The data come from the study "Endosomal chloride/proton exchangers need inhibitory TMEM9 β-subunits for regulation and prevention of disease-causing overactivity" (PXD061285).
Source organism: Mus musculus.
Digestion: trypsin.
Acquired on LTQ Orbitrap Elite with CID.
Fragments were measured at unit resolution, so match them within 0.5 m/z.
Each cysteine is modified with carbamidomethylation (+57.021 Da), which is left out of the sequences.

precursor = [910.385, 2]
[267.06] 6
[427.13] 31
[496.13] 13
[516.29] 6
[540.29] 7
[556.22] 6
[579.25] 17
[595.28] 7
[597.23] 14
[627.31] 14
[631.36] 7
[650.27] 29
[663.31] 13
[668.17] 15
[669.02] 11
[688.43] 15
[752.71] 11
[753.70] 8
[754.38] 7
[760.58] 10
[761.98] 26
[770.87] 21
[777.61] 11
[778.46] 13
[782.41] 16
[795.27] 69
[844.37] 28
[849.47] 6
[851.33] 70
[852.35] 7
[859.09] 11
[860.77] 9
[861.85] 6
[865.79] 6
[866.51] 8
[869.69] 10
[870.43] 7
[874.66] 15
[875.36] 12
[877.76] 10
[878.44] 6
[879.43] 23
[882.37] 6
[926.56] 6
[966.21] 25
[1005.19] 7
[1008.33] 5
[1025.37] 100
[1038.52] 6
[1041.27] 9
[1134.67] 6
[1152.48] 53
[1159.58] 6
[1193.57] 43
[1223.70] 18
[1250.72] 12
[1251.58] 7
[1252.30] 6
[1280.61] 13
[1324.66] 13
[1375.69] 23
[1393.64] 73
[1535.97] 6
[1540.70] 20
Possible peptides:
- (fo)-HMAQTANQDPASIM(ox)FN [0.85]
Chemical formula: C75H114N22O27S2 | Monoisotopic mass: 1818.7665 Da | Intensity explained: 61% | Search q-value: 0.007 | Protein match: H(+)/Cl(-) exchange transporter 3 (Clcn3, P51791) | Location: 803-818 | Observed mass: 1818.755 Da
Peak assignments: 427.13 [y_3] | 496.13 [b_4] | 540.29 [y_4] | 579.25 [b_5-H2O] | 597.23 [b_5] | 627.31 [y_5] | 650.27 [b_6-H2O] | 668.17 [b_6] | 754.38 [a_7] | 770.87 [b_14 2+] | 778.46 [y_7-NH3] | 782.41 [b_7] | 795.27 [y_7] | 844.37 [b_15 2+] | 882.37 [a_8] | 1008.33 [b_9-NH3] | 1025.37 [b_9] | 1038.52 [y_9] | 1134.67 [y_10-H2O] | 1152.48 [y_10] | 1193.57 [b_11] | 1223.70 [y_11] | 1280.61 [b_12] | 1324.66 [y_12] | 1375.69 [b_13-H2O] | 1393.64 [b_13] | 1540.70 [b_14]